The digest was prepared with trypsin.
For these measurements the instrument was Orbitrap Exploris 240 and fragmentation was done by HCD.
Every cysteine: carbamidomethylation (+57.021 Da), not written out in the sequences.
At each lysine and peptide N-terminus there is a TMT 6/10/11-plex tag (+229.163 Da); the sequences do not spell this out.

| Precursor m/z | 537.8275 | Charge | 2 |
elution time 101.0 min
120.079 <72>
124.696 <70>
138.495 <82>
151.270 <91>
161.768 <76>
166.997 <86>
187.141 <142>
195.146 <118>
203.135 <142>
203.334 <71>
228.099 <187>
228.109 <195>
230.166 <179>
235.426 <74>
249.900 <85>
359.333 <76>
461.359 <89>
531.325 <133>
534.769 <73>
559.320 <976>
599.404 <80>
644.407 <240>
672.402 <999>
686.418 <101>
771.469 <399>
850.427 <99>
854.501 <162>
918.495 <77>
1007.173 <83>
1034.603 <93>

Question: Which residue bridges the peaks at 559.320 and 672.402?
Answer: The match is leucine or isoleucine (L/I): gap 113.082, residue mass 113.084.

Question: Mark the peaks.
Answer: 203.135 is y2, 531.325 is a3, 559.320 is b3, 672.402 is b4, 771.469 is b5, 854.501 is b6-H2O

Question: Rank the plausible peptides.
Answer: LSEIVTLA
Confidence: 85%